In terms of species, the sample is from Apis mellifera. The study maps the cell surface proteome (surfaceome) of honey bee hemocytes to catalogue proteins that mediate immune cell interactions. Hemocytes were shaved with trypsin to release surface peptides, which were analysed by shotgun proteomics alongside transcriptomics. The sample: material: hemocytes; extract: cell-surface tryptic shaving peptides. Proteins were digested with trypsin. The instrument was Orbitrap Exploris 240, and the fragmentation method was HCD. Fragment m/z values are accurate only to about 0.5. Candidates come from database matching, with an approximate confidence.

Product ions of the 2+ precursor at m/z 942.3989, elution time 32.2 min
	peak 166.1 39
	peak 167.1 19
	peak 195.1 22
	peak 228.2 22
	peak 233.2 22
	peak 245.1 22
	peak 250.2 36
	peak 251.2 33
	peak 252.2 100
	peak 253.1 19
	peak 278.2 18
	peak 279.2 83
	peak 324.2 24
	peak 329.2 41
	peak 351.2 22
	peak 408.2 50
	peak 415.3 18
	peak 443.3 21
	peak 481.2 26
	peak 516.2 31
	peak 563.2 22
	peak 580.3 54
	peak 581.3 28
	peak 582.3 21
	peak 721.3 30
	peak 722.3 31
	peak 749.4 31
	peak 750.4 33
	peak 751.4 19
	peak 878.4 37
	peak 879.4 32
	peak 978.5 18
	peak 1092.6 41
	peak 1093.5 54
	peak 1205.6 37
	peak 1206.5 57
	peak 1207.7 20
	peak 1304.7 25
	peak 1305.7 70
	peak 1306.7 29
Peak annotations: {"y1 +M[+15.9949]": 166.1, "y2 +Y": 329.2, "y3 +N": 443.3, "y4 +H": 580.3, "b2 +YD": 279.2, "b3 +E": 408.2, "b6 +FGH": 749.4, "b7 +E": 878.4, "b9 +VD": 1092.6, "b10 +L": 1205.6, "b11 +V": 1304.7, "y4-NH3": 563.2, "b12^2 or a6": 721.3}
Best hit: YDEFGHEVDLVHNYM[+15.9949] (near certain, 99%)
Modified residues: oxidation on M15
Elemental formula: C84H114N20O28S
Precursor error: +0.0 ppm
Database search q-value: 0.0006